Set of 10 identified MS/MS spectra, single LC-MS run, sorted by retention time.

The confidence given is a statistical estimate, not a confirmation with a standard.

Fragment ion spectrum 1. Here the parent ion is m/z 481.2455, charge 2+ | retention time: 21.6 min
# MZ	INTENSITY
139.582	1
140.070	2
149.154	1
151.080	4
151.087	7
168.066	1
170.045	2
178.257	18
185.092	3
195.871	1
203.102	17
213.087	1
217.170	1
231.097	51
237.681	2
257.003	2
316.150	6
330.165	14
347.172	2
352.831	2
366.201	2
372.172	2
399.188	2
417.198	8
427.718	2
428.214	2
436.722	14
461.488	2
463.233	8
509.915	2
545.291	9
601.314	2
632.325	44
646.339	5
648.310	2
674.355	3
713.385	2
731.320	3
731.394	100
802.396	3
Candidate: TEVSKTPEA
How sure: 99%
Elemental formula: C40H68N10O17
Theoretical neutral mass: 960.4764 Da
Taxon: Homo sapiens
Annotated peaks: 731.39 y7+, 231.10 b2+, 632.33 y6+, 203.10 a2+, 436.72 b8++, 330.17 b3+, 545.29 b5+, 417.20 b4+, 316.15 y3+, 646.34 b6+, 713.39 y7-H2O+, 366.20 y7++, 427.72 b8-H2O++, 399.19 b4-H2O+, 213.09 b2-H2O+

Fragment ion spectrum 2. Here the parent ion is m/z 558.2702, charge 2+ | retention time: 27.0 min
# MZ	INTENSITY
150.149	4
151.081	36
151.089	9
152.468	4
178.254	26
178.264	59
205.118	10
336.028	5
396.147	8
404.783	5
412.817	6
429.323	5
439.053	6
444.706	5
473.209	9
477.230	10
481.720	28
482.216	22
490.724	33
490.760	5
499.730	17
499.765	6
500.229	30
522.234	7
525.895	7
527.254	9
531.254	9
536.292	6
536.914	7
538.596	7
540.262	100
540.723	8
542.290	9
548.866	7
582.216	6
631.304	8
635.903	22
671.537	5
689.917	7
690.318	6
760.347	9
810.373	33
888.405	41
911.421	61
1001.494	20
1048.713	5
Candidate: NLQEHSTTSV
How sure: 99%
Elemental formula: C45H74N14O19
Theoretical neutral mass: 1114.5255 Da
Taxon: Homo sapiens
Annotated peaks: 911.42 b8+, 888.41 y8+, 810.37 b7+, 490.72 b9-H2O++, 1001.49 y9+, 499.73 b9++, 205.12 y2+, 760.35 y7+, 631.30 y6+, 444.71 y8++

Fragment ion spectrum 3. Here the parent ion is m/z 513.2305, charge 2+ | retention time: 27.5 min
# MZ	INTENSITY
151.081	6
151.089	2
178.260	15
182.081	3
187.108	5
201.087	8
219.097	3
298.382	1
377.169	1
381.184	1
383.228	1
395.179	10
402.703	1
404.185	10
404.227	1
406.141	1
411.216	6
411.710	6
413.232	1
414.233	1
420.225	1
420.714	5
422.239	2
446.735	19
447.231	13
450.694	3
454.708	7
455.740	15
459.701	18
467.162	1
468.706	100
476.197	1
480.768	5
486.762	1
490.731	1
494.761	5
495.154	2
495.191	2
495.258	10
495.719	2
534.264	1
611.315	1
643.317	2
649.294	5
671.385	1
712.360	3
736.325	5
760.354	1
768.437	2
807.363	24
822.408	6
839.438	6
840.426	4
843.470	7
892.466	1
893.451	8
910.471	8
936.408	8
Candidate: REFTDSAEA
How sure: 98%
Elemental formula: C42H64N12O18
Theoretical neutral mass: 1024.4462 Da
Taxon: Homo sapiens
Annotated peaks: 468.71 b8++, 807.36 b7+, 459.70 b8-H2O++, 395.18 b7-H2O++, 404.19 b7++, 201.09 y2-H2O+, 936.41 b8+, 736.33 b6+, 649.29 b5+, 219.10 y2+, 534.26 b4+, 377.17 y4+

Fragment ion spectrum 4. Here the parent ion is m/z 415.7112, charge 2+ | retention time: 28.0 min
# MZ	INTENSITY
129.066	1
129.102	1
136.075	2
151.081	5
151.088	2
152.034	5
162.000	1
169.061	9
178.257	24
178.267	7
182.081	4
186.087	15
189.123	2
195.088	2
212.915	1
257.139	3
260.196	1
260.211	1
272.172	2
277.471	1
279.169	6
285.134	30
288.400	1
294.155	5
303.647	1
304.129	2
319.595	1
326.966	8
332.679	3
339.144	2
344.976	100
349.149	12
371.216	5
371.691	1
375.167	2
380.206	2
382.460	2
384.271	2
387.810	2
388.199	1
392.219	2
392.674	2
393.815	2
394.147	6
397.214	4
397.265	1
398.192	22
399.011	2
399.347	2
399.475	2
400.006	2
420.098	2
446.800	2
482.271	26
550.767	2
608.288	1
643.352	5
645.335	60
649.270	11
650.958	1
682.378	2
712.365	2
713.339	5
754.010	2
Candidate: GQYAGHVV
How sure: 85%
Elemental formula: C37H55N11O11
Theoretical neutral mass: 829.4083 Da
Taxon: Homo sapiens
Annotated peaks: 645.34 y6+, 482.27 y5+, 186.09 b2+, 349.15 b3+, 169.06 b2-NH3+, 713.34 b7+, 294.16 internal GHV, 136.08 immonium Y

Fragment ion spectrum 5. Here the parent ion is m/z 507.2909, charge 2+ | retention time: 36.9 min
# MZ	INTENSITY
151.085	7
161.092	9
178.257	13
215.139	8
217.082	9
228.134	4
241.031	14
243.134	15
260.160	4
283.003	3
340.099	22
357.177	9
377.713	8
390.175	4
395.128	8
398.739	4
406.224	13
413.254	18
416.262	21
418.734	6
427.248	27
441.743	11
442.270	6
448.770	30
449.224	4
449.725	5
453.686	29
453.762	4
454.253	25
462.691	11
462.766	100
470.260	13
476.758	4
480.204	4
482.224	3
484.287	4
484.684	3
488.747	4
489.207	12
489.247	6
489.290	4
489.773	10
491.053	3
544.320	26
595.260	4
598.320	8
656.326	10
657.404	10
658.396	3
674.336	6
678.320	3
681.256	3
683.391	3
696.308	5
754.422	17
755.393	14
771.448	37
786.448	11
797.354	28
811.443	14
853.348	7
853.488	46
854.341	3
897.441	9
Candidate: IENIQRVAA
How sure: 99%
Elemental formula: C43H76N14O14
Theoretical neutral mass: 1012.5665 Da
Taxon: Homo sapiens
Annotated peaks: 462.77 b8++, 853.49 b7+, 771.45 y7+, 427.25 b7++, 544.32 y5+, 454.25 b8-NH3++, 416.26 y4+, 754.42 b6+, 243.13 b2+, 470.26 b4+, 441.74 y8-H2O++, 657.40 y6+, 161.09 y2+, 357.18 b3+, 215.14 a2+, 598.32 b5+, 377.71 b6++, 418.73 b7-NH3++, 260.16 y3+, 453.76 b8-H2O++, 228.13 internal NI

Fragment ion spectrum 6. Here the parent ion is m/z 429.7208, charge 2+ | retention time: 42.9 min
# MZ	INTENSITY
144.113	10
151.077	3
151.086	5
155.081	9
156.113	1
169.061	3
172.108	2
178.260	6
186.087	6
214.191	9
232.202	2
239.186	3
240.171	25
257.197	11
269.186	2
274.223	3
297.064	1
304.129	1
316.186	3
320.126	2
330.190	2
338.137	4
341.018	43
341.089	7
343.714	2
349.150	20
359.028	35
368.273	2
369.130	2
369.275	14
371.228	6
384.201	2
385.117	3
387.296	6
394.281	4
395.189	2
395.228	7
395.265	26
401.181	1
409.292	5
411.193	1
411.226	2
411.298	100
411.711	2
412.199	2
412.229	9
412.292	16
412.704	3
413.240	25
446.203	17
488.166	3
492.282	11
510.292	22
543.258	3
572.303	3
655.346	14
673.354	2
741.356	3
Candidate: GQYPPPTV
How sure: 99%
Elemental formula: C40H59N9O12
Theoretical neutral mass: 857.4283 Da
Taxon: Homo sapiens
Annotated peaks: 413.24 y4+, 510.29 y5+, 349.15 b3+, 446.20 b4+, 655.35 y6-H2O+, 492.28 y5-H2O+, 395.23 y4-H2O+, 186.09 b2+, 543.26 b5+, 741.36 b7+, 169.06 b2-NH3+, 316.19 y3+, 673.35 y6+

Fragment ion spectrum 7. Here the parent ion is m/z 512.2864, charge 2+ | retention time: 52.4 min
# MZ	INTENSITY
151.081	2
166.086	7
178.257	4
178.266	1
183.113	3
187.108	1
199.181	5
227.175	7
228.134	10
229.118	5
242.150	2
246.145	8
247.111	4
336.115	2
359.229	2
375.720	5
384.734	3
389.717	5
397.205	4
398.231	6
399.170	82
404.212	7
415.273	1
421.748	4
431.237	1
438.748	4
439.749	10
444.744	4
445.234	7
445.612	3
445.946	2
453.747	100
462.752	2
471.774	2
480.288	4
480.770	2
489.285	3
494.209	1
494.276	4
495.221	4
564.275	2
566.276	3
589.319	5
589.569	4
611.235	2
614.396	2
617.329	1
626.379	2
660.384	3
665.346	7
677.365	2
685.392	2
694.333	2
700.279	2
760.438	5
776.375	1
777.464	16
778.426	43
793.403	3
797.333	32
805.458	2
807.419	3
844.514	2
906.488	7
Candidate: VM[Oxidation]YRVIQV
How sure: 99%
Elemental formula: C46H78N12O12S
Theoretical neutral mass: 1022.5583 Da
Taxon: Homo sapiens
Annotated peaks: 453.75 b7++, 778.43 b6+, 777.46 y6+, 228.13 y2-H2O+, 246.15 y2+, 665.35 b5+, 906.49 b7+, 445.23 b7-NH3++, 229.12 y2-NH3+, 760.44 y6-NH3+, 389.72 b6++, 480.29 p-CH4SO++, 247.11 b2+, 444.74 b7-H2O++, 183.11 b2-CH4SO+, 566.28 b4+, 462.75 y7++, 359.23 y3+, 242.15 internal IQ, 614.40 y5+

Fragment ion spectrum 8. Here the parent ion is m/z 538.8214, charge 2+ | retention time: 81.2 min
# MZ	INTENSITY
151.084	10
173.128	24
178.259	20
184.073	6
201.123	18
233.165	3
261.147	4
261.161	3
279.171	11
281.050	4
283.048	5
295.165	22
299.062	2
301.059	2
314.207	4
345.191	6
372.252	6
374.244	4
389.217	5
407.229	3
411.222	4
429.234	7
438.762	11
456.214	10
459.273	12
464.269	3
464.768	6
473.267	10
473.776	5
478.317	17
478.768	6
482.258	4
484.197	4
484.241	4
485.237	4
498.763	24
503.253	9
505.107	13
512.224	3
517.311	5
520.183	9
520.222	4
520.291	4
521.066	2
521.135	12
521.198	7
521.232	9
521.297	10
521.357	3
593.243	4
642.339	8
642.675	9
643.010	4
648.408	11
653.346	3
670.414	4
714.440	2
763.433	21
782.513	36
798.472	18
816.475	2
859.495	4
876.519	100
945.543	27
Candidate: TVLDLKQFL
How sure: 99%
Elemental formula: C51H85N11O14
Theoretical neutral mass: 1075.6277 Da
Taxon: Homo sapiens
Annotated peaks: 876.52 y7+, 945.54 b8+, 173.13 a2+, 763.43 y6+, 201.12 b2+, 798.47 b7+, 438.76 y7++, 648.41 y5+, 279.17 y2+, 429.23 b4+, 389.22 y3-H2O+, 517.31 y4-H2O+, 670.41 b6+, 411.22 b4-H2O+, 859.50 y7-NH3+, 314.21 b3+, 464.27 b8-H2O++, 407.23 y3+, 261.16 y2-H2O+

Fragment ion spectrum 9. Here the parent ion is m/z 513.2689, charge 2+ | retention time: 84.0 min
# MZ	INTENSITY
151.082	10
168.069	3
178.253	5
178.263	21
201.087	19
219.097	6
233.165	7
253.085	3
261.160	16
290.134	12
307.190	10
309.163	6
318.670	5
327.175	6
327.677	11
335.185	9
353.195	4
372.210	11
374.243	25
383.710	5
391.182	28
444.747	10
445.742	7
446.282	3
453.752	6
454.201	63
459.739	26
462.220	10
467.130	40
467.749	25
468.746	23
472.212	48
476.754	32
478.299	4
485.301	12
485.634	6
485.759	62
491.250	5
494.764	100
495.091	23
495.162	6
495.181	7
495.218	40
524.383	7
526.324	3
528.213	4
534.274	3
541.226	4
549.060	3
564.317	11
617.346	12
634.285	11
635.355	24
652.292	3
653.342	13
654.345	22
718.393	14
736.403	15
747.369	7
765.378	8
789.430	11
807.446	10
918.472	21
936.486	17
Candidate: FLLGNVYEA
How sure: 95%
Elemental formula: C49H72N10O14
Theoretical neutral mass: 1024.5229 Da
Taxon: Homo sapiens
Annotated peaks: 374.24 b3+, 918.47 b8-H2O+, 201.09 y2-H2O+, 936.49 b8+, 261.16 b2+, 789.43 b7-H2O+, 634.29 y6-H2O+, 807.45 b7+, 765.38 y7+, 233.17 a2+, 747.37 y7-H2O+, 219.10 y2+, 652.29 y6+

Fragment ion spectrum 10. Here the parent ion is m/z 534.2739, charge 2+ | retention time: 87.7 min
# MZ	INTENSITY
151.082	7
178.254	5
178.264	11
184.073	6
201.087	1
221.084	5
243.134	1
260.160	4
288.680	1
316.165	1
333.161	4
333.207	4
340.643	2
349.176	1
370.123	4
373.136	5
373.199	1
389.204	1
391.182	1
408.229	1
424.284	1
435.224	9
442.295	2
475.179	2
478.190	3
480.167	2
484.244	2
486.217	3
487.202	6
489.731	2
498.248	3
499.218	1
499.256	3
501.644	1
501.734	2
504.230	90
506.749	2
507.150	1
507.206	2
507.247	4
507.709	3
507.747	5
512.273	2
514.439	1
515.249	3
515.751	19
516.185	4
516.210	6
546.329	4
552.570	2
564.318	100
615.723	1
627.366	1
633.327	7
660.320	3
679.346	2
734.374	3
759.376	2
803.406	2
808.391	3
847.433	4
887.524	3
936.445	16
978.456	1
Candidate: FLFGVDEQL
How sure: 98%
Elemental formula: C51H74N10O15
Theoretical neutral mass: 1066.5335 Da
Taxon: Homo sapiens
Annotated peaks: 564.32 b5+, 504.23 y4+, 936.45 b8+, 487.20 y4-NH3+, 373.14 internal DEQ, 260.16 y2+, 660.32 y6+, 808.39 b7+, 486.22 y4-H2O+, 679.35 b6+, 408.23 b3+, 389.20 y3+, 243.13 y2-NH3+

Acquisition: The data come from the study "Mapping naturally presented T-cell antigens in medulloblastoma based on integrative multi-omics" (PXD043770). This sample is of Homo sapiens origin. Recorded for this sample: material: brain tumor tissue; clinical group: medulloblastoma; extract: HLA class I immunoprecipitation (W6/32). The peptides under study were measured in the absence of a protease digestion step. Data were collected with CID fragmentation on Orbitrap Fusion Lumos.